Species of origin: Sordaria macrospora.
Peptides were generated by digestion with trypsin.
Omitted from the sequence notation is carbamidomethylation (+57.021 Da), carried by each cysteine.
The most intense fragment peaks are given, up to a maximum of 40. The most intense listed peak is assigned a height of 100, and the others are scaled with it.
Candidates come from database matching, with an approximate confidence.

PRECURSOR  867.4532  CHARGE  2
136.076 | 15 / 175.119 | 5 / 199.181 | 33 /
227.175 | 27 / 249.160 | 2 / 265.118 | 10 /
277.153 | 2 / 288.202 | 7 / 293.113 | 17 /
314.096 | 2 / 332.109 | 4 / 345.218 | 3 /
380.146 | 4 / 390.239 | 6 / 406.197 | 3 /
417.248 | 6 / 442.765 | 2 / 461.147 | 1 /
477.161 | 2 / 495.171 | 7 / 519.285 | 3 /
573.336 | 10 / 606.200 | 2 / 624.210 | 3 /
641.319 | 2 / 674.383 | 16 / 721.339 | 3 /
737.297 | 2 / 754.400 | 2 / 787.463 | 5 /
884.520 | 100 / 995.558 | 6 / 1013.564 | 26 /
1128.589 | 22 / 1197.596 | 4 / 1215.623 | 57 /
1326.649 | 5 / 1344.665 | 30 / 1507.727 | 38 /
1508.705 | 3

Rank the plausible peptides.
IIYESDEPITGVELR
Confidence in the match: 0.99

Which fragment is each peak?
y1 +R (175.119); y2 +L (288.202); y3 +E (417.248); y5 +GV (573.336); y6 +T (674.383); y7 +I (787.463); y8 +P (884.520); y8++ (442.765); y9 +E (1013.564); y10 +D (1128.589); y11 +S (1215.623); y12 +E (1344.665); y13 +Y (1507.727); b2 +II (227.175); b3 +Y (390.239); b4 +E (519.285); b6 +SD (721.339); y9-H2O (995.558); y12-H2O (1326.649); a2 (199.181); internal IY-CO (249.160); internal YE-CO (265.118); internal IY (277.153); internal YE (293.113); internal ESD-H2O (314.096); internal ESD (332.109); internal YES (380.146); internal IYE (406.197); internal YESD (495.171); Imm-Y (136.076)

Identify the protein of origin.
E3 ubiquitin-protein ligase PEP5 (SMACR_04158, A0A8S8ZQ59), residues 172 to 186.